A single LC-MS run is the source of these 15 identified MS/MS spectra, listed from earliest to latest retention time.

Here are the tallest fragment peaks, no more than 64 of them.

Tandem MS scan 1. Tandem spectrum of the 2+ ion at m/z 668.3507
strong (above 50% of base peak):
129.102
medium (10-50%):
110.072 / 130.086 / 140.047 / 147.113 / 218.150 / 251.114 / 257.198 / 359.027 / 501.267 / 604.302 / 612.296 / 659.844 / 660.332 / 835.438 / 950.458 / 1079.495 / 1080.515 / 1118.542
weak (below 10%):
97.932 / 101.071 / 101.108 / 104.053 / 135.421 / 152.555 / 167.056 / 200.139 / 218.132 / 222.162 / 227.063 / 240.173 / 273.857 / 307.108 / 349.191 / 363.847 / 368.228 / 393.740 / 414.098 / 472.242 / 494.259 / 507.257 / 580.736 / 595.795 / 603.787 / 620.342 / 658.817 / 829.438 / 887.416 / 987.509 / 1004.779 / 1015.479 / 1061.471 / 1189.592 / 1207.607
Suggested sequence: KKEDSGAISAMAK (confidence 99%)
Matched intensity: 70%
Fragment ions: 101.108 is a1, 104.053 is immonium M, 129.102 is y1-18, 130.086 is y1-17, 147.113 is y1, 200.139 is y2-18, 218.150 is y2, 240.173 is b2-17, 257.198 is b2, 349.191 is y3, 368.228 is b3-18, 494.259 is b10^2, 501.267 is b4, 507.257 is y5, 595.795 is y12-17^2, 604.302 is y12^2, 620.342 is y6, 659.844 is precursor-17^2, 829.438 is b8, 835.438 is y9, 950.458 is y10, 987.509 is b10, 1079.495 is y11, 1118.542 is b11, 1189.592 is b12, 1207.607 is y12

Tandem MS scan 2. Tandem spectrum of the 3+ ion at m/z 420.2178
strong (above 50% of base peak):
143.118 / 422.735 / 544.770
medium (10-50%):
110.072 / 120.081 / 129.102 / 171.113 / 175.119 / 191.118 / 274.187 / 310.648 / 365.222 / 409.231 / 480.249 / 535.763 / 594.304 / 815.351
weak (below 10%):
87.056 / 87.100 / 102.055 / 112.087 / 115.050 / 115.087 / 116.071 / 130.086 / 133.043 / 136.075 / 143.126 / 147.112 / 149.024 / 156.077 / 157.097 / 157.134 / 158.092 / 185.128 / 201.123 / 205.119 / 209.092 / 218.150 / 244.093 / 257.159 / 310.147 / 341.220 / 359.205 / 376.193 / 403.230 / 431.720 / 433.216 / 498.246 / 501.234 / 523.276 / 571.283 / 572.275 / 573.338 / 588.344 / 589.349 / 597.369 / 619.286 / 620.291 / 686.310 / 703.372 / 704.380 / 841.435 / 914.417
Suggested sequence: AVEDDRAVEVR (confidence 99%)
Matched intensity: 59%
Fragment ions: 102.055 is immonium E, 112.087 is immonium R-17, 143.118 is a2, 158.092 is y1-17, 171.113 is b2, 175.119 is y1, 257.159 is y2-17, 274.187 is y2, 365.222 is y6^2, 403.230 is y3, 422.735 is y7^2, 480.249 is y8^2, 535.763 is y9-18^2, 544.770 is y9^2, 573.338 is y5, 594.304 is y10^2, 686.310 is b6

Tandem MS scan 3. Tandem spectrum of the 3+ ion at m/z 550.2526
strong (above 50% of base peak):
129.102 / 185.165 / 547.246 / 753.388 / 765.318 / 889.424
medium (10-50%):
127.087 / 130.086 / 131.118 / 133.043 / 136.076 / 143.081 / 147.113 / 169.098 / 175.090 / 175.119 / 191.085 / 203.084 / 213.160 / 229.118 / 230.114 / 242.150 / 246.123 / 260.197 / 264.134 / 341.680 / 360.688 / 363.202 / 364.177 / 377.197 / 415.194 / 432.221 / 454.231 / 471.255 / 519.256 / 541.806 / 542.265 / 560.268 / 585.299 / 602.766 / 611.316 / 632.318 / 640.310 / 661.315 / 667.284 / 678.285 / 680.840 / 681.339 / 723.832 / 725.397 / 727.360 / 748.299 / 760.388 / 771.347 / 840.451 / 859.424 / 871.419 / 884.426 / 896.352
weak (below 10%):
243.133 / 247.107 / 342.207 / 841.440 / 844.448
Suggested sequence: LGREEPAMSMDNNGK (confidence 99%)
Matched intensity: 39%
Fragment ions: 129.102 is y1-18, 130.086 is y1-17, 147.113 is y1, 341.680 is b6^2, 377.197 is b7^2, 415.194 is y4-17, 432.221 is y4, 547.246 is y5, 585.299 is b5, 678.285 is y6, 725.397 is a7, 748.299 is y7-17, 753.388 is b7, 765.318 is y7, 884.426 is b8, 896.352 is y8

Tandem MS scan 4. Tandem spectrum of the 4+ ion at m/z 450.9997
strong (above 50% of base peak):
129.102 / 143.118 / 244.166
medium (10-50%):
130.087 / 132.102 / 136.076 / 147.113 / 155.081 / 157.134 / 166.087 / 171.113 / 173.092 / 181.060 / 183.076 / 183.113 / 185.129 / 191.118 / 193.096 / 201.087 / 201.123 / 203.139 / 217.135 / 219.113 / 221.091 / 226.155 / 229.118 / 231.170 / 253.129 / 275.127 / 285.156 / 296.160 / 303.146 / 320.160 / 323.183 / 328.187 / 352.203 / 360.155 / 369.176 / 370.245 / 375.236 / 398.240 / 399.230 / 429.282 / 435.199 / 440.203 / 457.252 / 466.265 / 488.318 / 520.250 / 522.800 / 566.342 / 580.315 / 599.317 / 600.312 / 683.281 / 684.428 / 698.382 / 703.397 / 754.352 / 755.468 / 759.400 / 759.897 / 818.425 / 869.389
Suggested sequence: VALGGPFDLIDHHGKPK (confidence 99%)
Matched intensity: 40%
Fragment ions: 129.102 is y1-18, 130.087 is y1-17, 143.118 is a2, 147.113 is y1, 171.113 is b2, 226.155 is y2-18, 244.166 is y2, 323.183 is HGK internal, 352.203 is y6^2, 360.155 is PFD internal, 370.245 is a5, 398.240 is b5, 429.282 is y4, 457.252 is y8-18^2, 466.265 is y8^2, 522.800 is y9^2, 566.342 is y5, 580.315 is y10^2, 703.397 is y6, 759.400 is y14^2, 759.897 is y14^2+i, 818.425 is y7

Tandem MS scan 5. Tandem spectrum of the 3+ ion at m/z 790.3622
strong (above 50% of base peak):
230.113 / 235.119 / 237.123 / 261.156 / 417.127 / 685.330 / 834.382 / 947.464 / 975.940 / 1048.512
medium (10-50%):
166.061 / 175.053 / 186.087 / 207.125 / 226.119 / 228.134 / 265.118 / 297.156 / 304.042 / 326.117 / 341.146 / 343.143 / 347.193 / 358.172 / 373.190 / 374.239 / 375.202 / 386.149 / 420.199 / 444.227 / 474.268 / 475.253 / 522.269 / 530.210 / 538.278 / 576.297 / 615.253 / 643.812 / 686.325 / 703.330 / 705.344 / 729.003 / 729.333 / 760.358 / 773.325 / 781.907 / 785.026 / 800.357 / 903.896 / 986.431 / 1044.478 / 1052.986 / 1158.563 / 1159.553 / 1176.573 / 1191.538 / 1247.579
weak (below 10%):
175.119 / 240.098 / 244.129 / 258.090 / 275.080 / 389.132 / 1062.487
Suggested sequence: TYANLC[+57.0215]NLEVEAC[+57.0215]KPENTDK (confidence 90%)
Matched intensity: 16%
Fragment ions: 230.113 is y4-18^2, 237.123 is a2, 244.129 is y2-18, 265.118 is b2, 703.330 is y6, 903.896 is y15^2, 1044.478 is y9-18, 1052.986 is y18^2, 1062.487 is y9, 1191.538 is y10

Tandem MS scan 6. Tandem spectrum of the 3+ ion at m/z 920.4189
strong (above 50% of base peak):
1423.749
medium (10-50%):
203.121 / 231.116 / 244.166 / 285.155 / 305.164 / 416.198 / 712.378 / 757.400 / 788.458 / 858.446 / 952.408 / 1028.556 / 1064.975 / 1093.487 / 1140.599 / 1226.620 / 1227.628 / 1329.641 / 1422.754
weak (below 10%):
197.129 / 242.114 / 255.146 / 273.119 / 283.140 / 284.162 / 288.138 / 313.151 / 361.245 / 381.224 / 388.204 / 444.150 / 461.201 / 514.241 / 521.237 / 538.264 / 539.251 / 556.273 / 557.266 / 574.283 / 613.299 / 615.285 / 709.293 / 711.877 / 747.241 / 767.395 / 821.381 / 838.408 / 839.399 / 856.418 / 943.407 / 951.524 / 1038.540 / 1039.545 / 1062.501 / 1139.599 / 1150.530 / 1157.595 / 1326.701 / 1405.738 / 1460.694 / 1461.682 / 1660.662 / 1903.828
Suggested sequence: TSANSLGPGAPGC[+57.0215]EMGDEGLTGTFAHPK (confidence 90%)
Matched intensity: 26%
Fragment ions: 242.114 is b3-18, 244.166 is y2, 273.119 is SAN internal, 283.140 is GPGA internal, 381.224 is y3, 461.201 is b5, 556.273 is b6-18, 574.283 is b6, 613.299 is b7-18, 757.400 is y7, 838.408 is b10-18, 856.418 is b10, 858.446 is y8, 943.407 is y18-18^2, 1028.556 is y10, 1064.975 is y21^2, 1093.487 is y22^2, 1157.595 is y11, 1329.641 is y13, 1460.694 is y14, 1903.828 is y18

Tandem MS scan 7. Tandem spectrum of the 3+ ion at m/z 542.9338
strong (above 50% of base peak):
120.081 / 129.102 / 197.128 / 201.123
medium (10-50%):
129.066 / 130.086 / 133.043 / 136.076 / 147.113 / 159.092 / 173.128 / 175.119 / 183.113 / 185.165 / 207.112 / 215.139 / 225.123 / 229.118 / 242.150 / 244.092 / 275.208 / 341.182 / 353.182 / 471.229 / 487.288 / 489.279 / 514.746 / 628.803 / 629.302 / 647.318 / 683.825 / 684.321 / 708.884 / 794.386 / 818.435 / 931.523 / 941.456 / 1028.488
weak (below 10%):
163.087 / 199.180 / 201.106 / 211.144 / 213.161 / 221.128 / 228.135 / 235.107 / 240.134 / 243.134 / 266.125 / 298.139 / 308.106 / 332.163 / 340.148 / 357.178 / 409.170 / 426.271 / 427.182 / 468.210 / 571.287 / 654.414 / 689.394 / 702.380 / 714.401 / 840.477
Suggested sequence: ELQDLSFFC[+57.0215]PDKK (confidence 99%)
Matched intensity: 66%
Fragment ions: 120.081 is immonium F, 129.102 is y1-18, 130.086 is y1-17, 133.043 is immonium C(cam), 147.113 is y1, 173.128 is LS-28 internal, 183.113 is LS-18 internal, 201.123 is LS internal, 207.112 is SF-28 internal, 215.139 is a2, 225.123 is b2-18, 229.118 is DL internal, 235.107 is SF internal, 242.150 is LQ internal, 243.134 is b2, 244.092 is QD internal, 275.208 is y2, 308.106 is FC[+57.0215] internal, 341.182 is PDK internal, 353.182 is b3-18, 357.178 is LQD internal, 468.210 is b4-18, 471.229 is y7^2, 487.288 is y4, 514.746 is y8^2, 571.287 is y9^2, 628.803 is y10^2, 629.302 is y5-18, 647.318 is y5, 683.825 is y11-18^2, 684.321 is y11-17^2, 794.386 is y6, 941.456 is y7, 1028.488 is y8

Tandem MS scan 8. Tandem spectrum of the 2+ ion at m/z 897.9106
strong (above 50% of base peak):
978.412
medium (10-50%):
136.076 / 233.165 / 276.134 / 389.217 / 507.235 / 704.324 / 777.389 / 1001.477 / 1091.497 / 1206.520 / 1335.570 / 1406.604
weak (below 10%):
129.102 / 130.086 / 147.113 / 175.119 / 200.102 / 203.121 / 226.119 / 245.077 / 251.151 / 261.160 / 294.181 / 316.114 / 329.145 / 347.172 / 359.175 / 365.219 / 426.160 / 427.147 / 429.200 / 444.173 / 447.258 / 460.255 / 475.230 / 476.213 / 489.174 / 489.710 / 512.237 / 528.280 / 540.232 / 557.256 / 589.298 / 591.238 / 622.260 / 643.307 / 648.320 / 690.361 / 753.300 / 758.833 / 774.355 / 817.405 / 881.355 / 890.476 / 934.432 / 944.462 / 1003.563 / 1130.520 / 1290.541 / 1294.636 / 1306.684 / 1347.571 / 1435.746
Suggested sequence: IFQAEDIPQMDSGMGR (confidence 99%)
Matched intensity: 62%
Fragment ions: 175.119 is y1, 200.102 is QA internal, 226.119 is PQ internal, 233.165 is a2, 245.077 is ED internal, 261.160 is b2, 276.134 is FQ internal, 316.114 is AED internal, 329.145 is QAE internal, 347.172 is FQA internal, 389.217 is b3, 429.200 is AEDI internal, 444.173 is QAED internal, 460.255 is b4, 476.213 is FQAE internal, 489.710 is y9^2, 507.235 is y5, 589.298 is b5, 622.260 is y6, 704.324 is b6, 753.300 is y7, 758.833 is y14-18^2, 817.405 is b7, 881.355 is y8, 978.412 is y9, 1091.497 is y10, 1206.520 is y11, 1335.570 is y12, 1406.604 is y13

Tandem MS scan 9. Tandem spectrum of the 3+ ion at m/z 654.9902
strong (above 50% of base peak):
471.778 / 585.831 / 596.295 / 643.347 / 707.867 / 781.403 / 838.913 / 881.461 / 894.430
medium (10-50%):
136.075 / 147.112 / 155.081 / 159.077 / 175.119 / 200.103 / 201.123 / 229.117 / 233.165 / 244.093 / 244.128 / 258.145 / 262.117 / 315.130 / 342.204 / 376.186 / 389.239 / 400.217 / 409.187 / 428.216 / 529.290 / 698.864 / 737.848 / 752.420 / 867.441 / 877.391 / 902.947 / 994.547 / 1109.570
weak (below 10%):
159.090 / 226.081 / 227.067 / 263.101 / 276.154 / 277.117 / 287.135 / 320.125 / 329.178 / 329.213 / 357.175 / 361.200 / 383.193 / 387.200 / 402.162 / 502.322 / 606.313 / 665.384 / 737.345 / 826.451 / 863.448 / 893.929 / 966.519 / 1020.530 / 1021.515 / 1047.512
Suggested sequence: SAQDFEDLDVGEVLNRR (confidence 99%)
Matched intensity: 56%
Fragment ions: 159.077 is b2, 175.119 is y1, 200.103 is AQ internal, 201.123 is DL-28 internal, 229.117 is DL internal, 244.093 is QD internal, 263.101 is DF internal, 277.117 is FE internal, 287.135 is b3, 315.130 is AQD internal, 329.213 is y5^2, 342.204 is EVL internal, 402.162 is b4, 471.778 is y8^2, 529.290 is y9^2, 585.831 is y10^2, 643.347 is y11^2, 698.864 is y12-18^2, 707.867 is y12^2, 781.403 is y13^2, 826.451 is y7-17, 838.913 is y14^2, 894.430 is y15-17^2, 902.947 is y15^2

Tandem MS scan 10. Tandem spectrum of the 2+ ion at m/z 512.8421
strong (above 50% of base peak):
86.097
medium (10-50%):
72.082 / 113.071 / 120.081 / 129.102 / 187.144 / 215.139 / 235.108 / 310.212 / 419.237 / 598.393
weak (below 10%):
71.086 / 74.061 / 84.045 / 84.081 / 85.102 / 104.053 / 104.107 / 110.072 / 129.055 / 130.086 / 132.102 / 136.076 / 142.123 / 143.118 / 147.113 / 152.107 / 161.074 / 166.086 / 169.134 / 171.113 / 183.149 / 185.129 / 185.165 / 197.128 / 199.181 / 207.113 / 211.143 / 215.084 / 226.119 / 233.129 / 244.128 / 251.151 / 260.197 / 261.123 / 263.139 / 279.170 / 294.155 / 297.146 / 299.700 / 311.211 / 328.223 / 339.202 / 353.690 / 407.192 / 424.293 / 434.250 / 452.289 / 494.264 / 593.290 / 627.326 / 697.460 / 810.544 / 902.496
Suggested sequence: LTLVPGALLK (confidence 99%)
Matched intensity: 60%
Fragment ions: 72.082 is immonium V, 74.061 is immonium T, 84.081 is immonium K-17, 86.097 is immonium L/I, 129.102 is y1-18, 130.086 is y1-17, 147.113 is y1, 185.129 is AL internal, 187.144 is a2, 197.128 is b2-18, 215.139 is b2, 226.119 is PGA internal, 260.197 is y2, 299.700 is y6^2, 310.212 is b3-18, 328.223 is b3, 339.202 is PGAL internal, 452.289 is PGALL internal, 598.393 is y6, 697.460 is y7, 810.544 is y8

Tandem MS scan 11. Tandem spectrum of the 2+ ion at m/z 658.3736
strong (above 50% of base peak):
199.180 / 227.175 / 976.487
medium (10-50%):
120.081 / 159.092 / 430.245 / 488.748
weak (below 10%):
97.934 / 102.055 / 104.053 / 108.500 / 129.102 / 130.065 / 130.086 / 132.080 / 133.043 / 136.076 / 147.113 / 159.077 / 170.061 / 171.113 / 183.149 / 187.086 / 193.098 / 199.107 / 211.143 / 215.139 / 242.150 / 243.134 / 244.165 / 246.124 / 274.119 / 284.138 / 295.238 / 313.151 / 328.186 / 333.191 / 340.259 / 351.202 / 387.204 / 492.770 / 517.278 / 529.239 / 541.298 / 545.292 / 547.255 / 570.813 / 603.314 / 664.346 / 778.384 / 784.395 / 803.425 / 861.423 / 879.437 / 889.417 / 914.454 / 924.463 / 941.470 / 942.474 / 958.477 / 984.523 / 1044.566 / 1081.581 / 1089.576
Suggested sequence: ILIPTNFSPWK (confidence 99%)
Matched intensity: 77%
Fragment ions: 120.081 is immonium F, 129.102 is y1-18, 130.086 is y1-17, 147.113 is y1, 159.092 is immonium W, 171.113 is PT-28 internal, 183.149 is IP-28 internal, 199.107 is PT internal, 199.180 is a2, 211.143 is IP internal, 227.175 is b2, 284.138 is PW internal, 313.151 is PTN internal, 333.191 is y2, 340.259 is b3, 430.245 is y3, 488.748 is y8^2, 517.278 is y4, 545.292 is y9^2, 547.255 is PTNFS internal, 664.346 is y5, 778.384 is y6, 861.423 is y7-18, 879.437 is y7, 958.477 is y8-18, 976.487 is y8, 1089.576 is y9
Apparently also in the isolation window: SWLQSIPDFPK/2 at m/z 659.35, with 244.165 is y2, 274.119 is b2, 387.204 is b3, 603.314 is y5, 803.425 is y7, 1044.566 is y9

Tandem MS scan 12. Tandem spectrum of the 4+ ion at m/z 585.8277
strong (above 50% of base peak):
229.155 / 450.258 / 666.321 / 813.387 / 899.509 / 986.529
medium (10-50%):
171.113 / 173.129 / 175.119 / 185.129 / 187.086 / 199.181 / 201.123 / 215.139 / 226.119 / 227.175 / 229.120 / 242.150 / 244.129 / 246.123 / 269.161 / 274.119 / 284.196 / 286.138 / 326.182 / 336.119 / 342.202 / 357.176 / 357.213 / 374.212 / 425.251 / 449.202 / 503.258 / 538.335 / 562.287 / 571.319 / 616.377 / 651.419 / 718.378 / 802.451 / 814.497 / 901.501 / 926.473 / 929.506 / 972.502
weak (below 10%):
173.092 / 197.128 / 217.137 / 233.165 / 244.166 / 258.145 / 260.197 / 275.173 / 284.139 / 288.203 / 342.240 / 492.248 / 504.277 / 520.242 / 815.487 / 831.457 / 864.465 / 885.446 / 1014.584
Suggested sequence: IGLLSEDYGKHLLGVEDLLQK (confidence 90%)
Matched intensity: 9%
Fragment ions: 171.113 is b2, 258.145 is y2-17, 275.173 is y2, 284.196 is b3, 616.377 is y5, 864.465 is y15^2, 901.501 is y8, 972.502 is y17^2, 1014.584 is y9

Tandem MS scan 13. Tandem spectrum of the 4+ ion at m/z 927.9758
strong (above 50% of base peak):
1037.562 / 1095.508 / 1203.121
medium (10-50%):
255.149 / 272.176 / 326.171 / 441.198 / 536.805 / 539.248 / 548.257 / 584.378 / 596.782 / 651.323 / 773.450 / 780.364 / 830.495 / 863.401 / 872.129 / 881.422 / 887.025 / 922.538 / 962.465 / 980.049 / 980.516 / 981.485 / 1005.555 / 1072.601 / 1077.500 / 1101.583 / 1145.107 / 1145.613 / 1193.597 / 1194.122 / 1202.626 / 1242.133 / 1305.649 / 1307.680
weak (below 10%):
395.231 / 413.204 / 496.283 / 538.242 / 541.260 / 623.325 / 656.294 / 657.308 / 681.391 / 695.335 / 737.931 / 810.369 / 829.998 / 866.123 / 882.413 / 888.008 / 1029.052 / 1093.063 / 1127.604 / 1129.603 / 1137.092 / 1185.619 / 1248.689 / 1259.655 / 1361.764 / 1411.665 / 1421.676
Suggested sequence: VWDHLETVDPLDSQDDANLALLSRPELGITFTK (confidence 99%)
Matched intensity: 79%
Fragment ions: 326.171 is b5^2, 395.231 is y3, 413.204 is TVDP internal, 441.198 is DPLD internal, 496.283 is y4, 538.242 is b4, 539.248 is b9-18^2, 541.260 is PLDSQ internal, 548.257 is b9^2, 596.782 is b10^2, 623.325 is a5, 651.323 is b5, 681.391 is y12^2, 737.931 is y13^2, 773.450 is y14^2, 780.364 is b6, 829.998 is y15^2, 830.495 is y15^2+i, 863.401 is b7-18, 872.129 is y24^3, 881.422 is b7, 887.025 is y16^2, 922.538 is y17^2, 962.465 is b8-18, 980.049 is y18^2, 1005.555 is y9, 1029.052 is y19-17^2, 1037.562 is y19^2, 1077.500 is b9-18, 1093.063 is y20-17^2, 1095.508 is b9, 1101.583 is y20^2, 1145.107 is y21^2, 1145.613 is y21^2+i, 1193.597 is y22-18^2, 1194.122 is y22-17^2, 1202.626 is y22^2, 1203.121 is y22^2+i, 1248.689 is y11, 1305.649 is b11, 1307.680 is y24^2, 1361.764 is y12

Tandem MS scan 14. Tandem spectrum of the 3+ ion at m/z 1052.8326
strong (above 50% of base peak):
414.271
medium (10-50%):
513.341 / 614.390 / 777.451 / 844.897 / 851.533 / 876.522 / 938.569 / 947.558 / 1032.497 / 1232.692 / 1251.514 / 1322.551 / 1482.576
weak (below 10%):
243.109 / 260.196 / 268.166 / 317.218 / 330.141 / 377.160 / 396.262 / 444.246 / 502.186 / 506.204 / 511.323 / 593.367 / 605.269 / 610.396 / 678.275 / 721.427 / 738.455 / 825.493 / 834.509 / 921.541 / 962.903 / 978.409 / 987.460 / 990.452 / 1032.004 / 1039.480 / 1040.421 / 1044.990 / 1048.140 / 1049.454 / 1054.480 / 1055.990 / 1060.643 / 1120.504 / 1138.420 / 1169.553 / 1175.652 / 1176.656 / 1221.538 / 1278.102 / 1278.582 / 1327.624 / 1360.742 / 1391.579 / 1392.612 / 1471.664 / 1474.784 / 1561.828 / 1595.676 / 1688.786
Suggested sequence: SDASSMVYHC[+57.0215]LAC[+57.0215]LSNQGDLAVYTVPGLK (confidence 99%)
Matched intensity: 59%
Fragment ions: 243.109 is NQ internal, 260.196 is y2, 268.166 is PGL internal, 317.218 is y3, 330.141 is SNQ internal, 396.262 is y4-18, 414.271 is y4, 513.341 is y5, 614.390 is y6, 678.275 is b7, 777.451 is y7, 876.522 is y8, 947.558 is y9, 962.903 is b17^2, 978.409 is b9, 1040.421 is b19-17^2, 1060.643 is y10, 1138.420 is b10, 1175.652 is y11, 1176.656 is y11+i, 1232.692 is y12, 1251.514 is b11, 1322.551 is b12, 1360.742 is y13, 1474.784 is y14, 1482.576 is b13, 1561.828 is y15, 1595.676 is b14

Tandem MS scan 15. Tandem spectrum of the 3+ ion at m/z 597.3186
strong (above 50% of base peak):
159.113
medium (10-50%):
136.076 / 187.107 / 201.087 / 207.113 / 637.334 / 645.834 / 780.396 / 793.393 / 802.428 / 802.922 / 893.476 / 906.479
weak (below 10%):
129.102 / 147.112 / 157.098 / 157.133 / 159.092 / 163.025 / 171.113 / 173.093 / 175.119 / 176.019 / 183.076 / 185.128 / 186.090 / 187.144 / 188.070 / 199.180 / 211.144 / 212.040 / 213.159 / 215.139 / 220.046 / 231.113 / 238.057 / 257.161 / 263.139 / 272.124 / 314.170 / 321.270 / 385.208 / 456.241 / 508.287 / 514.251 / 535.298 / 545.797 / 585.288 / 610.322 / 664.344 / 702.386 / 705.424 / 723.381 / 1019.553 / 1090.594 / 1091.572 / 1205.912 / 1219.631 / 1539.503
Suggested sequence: SVEALAEAILEEMTKR (confidence 99%)
Matched intensity: 55%
Fragment ions: 157.133 is AL-28 internal, 159.113 is a2, 173.093 is EA-28 internal, 175.119 is y1, 183.076 is EA-18 internal, 185.128 is AL internal, 187.107 is b2, 201.087 is EA internal, 272.124 is AEA internal, 314.170 is EAL internal, 385.208 is EALA internal, 535.298 is y4, 545.797 is y9^2, 610.322 is y10^2, 637.334 is y11-17^2, 645.834 is y11^2, 664.344 is y5, 702.386 is y12^2, 793.393 is y6, 802.428 is y14^2, 906.479 is y7, 1019.553 is y8, 1090.594 is y9, 1219.631 is y10

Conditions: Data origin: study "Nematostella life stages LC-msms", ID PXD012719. Sample origin: Nematostella vectensis. The proteins underwent trypsin digestion. Instrument: Q Exactive (fragmentation by HCD).